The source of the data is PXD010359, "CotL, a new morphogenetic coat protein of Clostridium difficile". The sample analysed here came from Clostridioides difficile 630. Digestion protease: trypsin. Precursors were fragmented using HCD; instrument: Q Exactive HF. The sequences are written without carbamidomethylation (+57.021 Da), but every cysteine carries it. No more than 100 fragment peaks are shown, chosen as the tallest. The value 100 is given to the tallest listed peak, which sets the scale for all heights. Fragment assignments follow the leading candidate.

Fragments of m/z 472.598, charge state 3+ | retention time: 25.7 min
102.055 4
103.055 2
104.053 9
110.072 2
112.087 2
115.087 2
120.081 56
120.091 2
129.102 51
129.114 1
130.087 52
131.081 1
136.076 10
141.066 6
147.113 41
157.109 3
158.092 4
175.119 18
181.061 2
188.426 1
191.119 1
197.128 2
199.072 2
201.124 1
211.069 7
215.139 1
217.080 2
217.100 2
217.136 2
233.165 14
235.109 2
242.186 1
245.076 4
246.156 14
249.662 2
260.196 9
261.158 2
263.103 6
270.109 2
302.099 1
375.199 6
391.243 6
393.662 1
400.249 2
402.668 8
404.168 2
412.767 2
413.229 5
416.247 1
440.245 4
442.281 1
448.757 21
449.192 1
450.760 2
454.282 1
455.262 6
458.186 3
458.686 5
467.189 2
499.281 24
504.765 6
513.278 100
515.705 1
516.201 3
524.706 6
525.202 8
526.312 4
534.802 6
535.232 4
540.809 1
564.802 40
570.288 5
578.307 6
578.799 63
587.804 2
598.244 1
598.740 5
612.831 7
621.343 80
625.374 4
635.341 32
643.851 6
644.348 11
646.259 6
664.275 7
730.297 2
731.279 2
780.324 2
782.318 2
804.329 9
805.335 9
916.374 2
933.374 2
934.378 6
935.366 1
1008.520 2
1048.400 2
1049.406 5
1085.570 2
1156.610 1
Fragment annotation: 147.113 = y1 +K, 260.196 = y2 +L, 391.243 = y3 +M, 413.229 = b3 +RQQ, 526.312 = b4 +I, 625.374 = b5 +V, 448.757 = b7²⁺ +RD, 513.278 = b8²⁺ +E, 1156.610 = b9 +M, 578.799 = b9²⁺, 635.341 = b10²⁺ +L, 129.102 = y1-H2O, 130.087 = y1-NH3, 242.186 = y2-H2O, 621.343 = y10-H2O²⁺, 440.245 = b7-NH3²⁺, 1008.520 = b8-NH3, 504.765 = b8-NH3²⁺, 570.288 = b9-NH3²⁺, 129.114 = a1, 217.080 = int. DE-CO, 245.076 = int. DE, 102.055 = E immonium, 104.053 = M immonium, 112.087 = R-NH3 immonium
Peptide: RQQIVRDEMLK (near certain)
Modifications: none
Elemental formula: C59H106N20O18S
Bonds covered: 7 of 10
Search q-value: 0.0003
Source protein: Translation initiation factor IF-2 (infB, Q18BH4)
Precursor neutral mass: 1414.772 Da